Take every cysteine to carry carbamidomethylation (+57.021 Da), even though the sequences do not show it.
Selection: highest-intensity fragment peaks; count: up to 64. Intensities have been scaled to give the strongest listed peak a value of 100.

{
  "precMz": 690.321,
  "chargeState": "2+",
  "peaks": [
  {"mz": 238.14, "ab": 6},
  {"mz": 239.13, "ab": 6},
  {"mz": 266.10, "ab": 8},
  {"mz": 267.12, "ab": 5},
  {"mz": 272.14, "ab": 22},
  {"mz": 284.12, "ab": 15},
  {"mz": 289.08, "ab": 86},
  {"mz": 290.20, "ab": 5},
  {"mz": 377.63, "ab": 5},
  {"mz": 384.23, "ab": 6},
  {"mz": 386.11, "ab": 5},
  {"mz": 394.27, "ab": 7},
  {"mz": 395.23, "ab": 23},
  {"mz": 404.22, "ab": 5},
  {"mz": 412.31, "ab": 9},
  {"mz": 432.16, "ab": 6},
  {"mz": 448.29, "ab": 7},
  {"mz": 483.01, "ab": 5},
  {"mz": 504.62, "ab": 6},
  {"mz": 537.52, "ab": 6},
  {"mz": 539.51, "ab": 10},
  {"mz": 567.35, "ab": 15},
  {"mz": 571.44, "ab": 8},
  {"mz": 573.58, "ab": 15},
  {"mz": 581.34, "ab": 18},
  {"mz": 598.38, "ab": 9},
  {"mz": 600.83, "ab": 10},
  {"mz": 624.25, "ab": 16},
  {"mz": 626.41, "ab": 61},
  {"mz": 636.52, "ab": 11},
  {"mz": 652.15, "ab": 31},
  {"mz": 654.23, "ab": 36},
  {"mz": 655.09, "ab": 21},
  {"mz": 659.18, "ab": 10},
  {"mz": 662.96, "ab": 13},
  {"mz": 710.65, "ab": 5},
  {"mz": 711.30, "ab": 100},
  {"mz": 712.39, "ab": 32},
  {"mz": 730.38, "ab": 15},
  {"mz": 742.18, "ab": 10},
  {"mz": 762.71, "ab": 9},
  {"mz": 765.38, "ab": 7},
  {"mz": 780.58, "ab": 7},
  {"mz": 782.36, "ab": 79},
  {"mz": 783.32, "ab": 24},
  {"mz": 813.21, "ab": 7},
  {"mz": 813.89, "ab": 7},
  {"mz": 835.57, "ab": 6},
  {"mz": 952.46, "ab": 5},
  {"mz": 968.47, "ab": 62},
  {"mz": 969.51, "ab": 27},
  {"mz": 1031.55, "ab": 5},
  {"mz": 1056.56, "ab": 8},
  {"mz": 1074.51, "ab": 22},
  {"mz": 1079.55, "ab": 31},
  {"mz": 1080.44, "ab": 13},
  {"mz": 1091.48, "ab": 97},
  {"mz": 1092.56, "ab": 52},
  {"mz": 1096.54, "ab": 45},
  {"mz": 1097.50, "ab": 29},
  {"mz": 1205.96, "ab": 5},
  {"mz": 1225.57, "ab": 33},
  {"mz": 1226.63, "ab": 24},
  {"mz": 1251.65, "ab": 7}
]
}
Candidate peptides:
#1 (+26.02)-KEQWAGSYDNR | good
Mods: an acetaldehyde adduct on the N-terminus | Bonds covered: 9 of 10 | Precursor neutral mass: 1378.627 Da | Residues whose order the peaks leave open: N10-R11
Fragment annotation: {"711.30": "y6", "1091.48": "b9", "289.08": "y2", "782.36": "y7", "968.47": "y8", "1092.56": "b9 M+1", "1096.54": "y9", "654.23": "y5", "1225.57": "y10", "712.39": "y6 M+1", "1097.50": "y9 M+1", "969.51": "y8 M+1", "1226.63": "y10 M+1", "783.32": "y7 M+1", "395.23": "b3-NH3", "272.14": "y2-NH3", "1074.51": "b9-NH3", "581.34": "b4-NH3", "284.12": "b2", "567.35": "y4", "598.38": "b4", "412.31": "b3", "266.10": "b2-H2O", "394.27": "b3-H2O", "765.38": "y7-NH3", "384.23": "a3", "386.11": "y3-H2O", "404.22": "y3"}

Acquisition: The sample material stems from Arabidopsis thaliana. Cleaved with trypsin. Spectra from LTQ Orbitrap Velos. Fragment tolerance: 0.5 m/z.